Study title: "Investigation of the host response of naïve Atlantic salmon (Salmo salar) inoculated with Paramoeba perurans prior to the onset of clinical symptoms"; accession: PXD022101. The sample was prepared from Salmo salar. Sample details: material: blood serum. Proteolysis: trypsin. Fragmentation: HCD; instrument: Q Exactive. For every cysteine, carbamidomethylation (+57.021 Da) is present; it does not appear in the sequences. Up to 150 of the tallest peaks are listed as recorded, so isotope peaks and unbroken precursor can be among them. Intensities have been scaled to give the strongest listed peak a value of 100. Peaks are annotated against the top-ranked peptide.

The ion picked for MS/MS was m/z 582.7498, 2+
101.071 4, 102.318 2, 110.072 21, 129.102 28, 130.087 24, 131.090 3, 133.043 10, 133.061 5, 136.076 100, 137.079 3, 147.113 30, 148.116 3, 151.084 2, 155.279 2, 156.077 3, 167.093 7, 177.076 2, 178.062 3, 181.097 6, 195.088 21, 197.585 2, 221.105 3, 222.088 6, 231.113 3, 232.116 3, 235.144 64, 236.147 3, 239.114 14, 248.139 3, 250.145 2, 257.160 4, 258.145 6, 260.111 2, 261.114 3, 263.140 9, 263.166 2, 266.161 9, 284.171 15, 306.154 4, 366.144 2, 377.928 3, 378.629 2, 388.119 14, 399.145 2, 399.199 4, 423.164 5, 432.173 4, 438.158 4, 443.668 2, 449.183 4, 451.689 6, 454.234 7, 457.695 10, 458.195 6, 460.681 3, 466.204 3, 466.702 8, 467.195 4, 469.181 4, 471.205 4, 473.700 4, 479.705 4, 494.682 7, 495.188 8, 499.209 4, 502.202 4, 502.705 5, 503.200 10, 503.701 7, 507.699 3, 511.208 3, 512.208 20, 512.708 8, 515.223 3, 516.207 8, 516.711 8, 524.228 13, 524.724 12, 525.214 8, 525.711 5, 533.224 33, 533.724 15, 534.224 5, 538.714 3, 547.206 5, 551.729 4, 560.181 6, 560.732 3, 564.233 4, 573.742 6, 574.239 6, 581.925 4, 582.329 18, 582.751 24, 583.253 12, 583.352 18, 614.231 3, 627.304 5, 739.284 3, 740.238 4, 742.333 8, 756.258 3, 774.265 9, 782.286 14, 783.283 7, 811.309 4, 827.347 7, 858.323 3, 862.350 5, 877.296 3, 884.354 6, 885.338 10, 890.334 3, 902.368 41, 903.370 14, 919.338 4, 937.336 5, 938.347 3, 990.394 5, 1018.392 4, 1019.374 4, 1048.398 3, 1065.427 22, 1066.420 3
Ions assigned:
ion	m/z
immonium Y	136.076
a2	235.144
y7	902.368
y8²⁺	533.224
y1	147.113
y1-H2O	129.102
y1-NH3	130.087
prec²⁺	582.751
y8	1065.427
y8²⁺ M+1	533.724
y7 M+1	903.370
prec²⁺ M+1	583.253
y7-NH3	885.338
immonium C(cam)	133.043
b2	263.140
y6	742.333
prec-NH3²⁺	574.239
y7²⁺	451.689
prec-H2O²⁺	573.742
y7-H2O	884.354
y2-NH3	258.145
b4	560.181
b3	423.164
y8²⁺ M+2	534.224
a8	990.394
b8	1018.392
y2-H2O	257.160
immonium Q	101.071
immonium Y M+1	137.079
y8-NH3	1048.398
y1 M+1	148.116
a2 M+1	236.147
b7	890.334
y1-NH3 M+1	131.090
Candidate: VYCDQTTQK, carrying a sodium ion in place of a proton (+21.982 Da) at an undetermined site
Match confidence: 90%
Protein's organism: Salmo salar